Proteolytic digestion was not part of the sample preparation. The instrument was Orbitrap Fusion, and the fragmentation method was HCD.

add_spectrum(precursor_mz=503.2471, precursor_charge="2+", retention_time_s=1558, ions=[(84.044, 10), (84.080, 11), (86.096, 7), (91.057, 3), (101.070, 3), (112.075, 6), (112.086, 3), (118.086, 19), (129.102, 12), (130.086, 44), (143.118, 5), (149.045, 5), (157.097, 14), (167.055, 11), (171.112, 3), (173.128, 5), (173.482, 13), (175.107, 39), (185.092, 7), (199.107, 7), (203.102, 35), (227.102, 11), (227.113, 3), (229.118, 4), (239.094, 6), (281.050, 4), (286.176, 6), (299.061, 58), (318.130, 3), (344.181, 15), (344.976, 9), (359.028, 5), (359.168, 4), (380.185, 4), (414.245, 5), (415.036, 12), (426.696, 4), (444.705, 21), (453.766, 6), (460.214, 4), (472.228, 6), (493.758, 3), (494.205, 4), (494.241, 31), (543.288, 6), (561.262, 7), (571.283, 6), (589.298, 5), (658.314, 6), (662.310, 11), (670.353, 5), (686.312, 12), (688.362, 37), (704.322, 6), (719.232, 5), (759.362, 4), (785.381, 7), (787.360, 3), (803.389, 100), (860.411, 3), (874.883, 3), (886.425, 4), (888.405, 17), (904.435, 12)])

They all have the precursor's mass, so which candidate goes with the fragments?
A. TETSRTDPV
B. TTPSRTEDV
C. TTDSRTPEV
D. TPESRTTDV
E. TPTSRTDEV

TTDSRTPEV, labeled C. Matches among the b and y ions: 4 for A, 7 for B, 13 for C, 6 for D and 8 for E.

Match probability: 99%
Fragment assignments: immonium E-H2O 84.044, immonium R-NH3 112.086, y1 118.086, int. TP-CO 171.112, a2 175.107, b2-H2O 185.092, int. TP 199.107, b2 203.102, int. PE 227.102, y2-H2O 229.118, b3 318.130, y3 344.181, int. DSR 359.168, b7^2+ 380.185, b8^2+ 444.705, int. TDSR 460.214, p-H2O^2+ 494.241, b5 561.262, b6 662.310, y6-H2O 670.353, y6 688.362, b7 759.362, y7-H2O 785.381, y7 803.389, a8 860.411, y8-H2O 886.425, b8 888.405, y8 904.435